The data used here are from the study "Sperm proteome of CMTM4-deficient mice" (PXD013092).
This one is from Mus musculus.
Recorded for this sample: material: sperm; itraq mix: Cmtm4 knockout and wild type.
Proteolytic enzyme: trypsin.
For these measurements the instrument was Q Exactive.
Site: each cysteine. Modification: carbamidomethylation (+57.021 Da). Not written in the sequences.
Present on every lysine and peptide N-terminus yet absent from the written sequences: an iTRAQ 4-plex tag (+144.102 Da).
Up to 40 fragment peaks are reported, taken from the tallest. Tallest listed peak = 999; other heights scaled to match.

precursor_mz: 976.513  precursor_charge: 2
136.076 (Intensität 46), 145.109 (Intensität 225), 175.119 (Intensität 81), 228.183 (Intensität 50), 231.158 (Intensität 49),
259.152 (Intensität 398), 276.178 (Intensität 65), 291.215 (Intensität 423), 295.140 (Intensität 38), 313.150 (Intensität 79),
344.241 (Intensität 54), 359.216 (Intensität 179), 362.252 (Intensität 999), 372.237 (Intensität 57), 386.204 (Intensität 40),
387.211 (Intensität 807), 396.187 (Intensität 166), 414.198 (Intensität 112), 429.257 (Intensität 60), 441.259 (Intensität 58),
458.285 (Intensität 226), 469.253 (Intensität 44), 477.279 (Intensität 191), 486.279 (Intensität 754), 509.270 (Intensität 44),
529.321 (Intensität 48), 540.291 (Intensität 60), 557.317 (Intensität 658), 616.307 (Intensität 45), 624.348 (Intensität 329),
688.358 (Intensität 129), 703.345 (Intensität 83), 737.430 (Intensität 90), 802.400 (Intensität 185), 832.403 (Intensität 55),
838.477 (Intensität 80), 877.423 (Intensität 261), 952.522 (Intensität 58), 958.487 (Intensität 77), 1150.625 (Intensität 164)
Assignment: NQVAMNPTNTIFDAK (confidence 0.99)
Monoisotopic mass: 1951.0077 Da
Bonds covered: 13 of 14
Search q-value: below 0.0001
Peak assignments:
136.076 (Intensität 46) [none], 145.109 (Intensität 225) [whole tag], 175.119 (Intensität 81) [none], 228.183 (Intensität 50) [none], 231.158 (Intensität 49) [a1+],
259.152 (Intensität 398) [b1+], 276.178 (Intensität 65) [none], 291.215 (Intensität 423) [y1+], 295.140 (Intensität 38) [int. NPT-H2O], 313.150 (Intensität 79) [int. NPT],
344.241 (Intensität 54) [y2-H2O+], 359.216 (Intensität 179) [a2+], 362.252 (Intensität 999) [y2+], 372.237 (Intensität 57) [none], 386.204 (Intensität 40) [none],
387.211 (Intensität 807) [b2+], 396.187 (Intensität 166) [none], 414.198 (Intensität 112) [int. PTNT], 429.257 (Intensität 60) [none], 441.259 (Intensität 58) [none],
458.285 (Intensität 226) [a3+], 469.253 (Intensität 44) [b3-NH3+], 477.279 (Intensität 191) [y3+], 486.279 (Intensität 754) [b3+], 509.270 (Intensität 44) [none],
529.321 (Intensität 48) [a4+], 540.291 (Intensität 60) [b4-NH3+], 557.317 (Intensität 658) [b4+], 616.307 (Intensität 45) [none], 624.348 (Intensität 329) [y4+],
688.358 (Intensität 129) [b5+], 703.345 (Intensität 83) [none], 737.430 (Intensität 90) [y5+], 802.400 (Intensität 185) [b6+], 832.403 (Intensität 55) [none],
838.477 (Intensität 80) [y6+], 877.423 (Intensität 261) [none], 952.522 (Intensität 58) [y7+], 958.487 (Intensität 77) [none], 1150.625 (Intensität 164) [y9+]